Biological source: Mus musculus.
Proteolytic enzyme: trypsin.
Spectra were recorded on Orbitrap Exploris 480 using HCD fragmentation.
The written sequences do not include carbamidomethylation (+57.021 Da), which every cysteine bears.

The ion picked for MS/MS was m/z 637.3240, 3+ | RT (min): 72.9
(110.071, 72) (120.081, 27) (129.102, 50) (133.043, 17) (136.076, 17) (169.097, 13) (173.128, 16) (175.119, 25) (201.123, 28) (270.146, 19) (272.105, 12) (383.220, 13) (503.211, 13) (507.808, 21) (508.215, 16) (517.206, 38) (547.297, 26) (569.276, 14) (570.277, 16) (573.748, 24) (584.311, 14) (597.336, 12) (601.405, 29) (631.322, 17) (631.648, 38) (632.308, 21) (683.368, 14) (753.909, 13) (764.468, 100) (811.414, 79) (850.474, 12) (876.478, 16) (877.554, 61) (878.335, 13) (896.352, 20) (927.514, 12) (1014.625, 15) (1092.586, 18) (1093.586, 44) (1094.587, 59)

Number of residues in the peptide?
15 residues in total.

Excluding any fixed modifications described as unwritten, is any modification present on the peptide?
No modifications to list.

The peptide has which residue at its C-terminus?
Arginine, written R.

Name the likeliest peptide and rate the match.
CKDDEFTHLYTLIVR (0.99)

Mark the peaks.
175.119 (y1), 601.405 (y5), 764.468 (y6), 877.554 (y7), 507.808 (y8(2+)), 753.909 (y12(2+)), 811.414 (y13(2+)), 896.352 (b7), 517.206 (b8(2+)), 573.748 (b9(2+)), 272.105 (b2-NH3), 878.335 (b7-H2O), 133.043 (a1), 631.322 (parent-H2O(3+)), 631.648 (parent-NH3(3+)), 110.071 (immonium H), 120.081 (immonium F), 136.076 (immonium Y)

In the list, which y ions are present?
y1, y5, y6, y7, y8, y12 and y13.

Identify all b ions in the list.
b7, b8 and b9.

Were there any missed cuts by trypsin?
Cleavage was missed after K2, for a total of 1.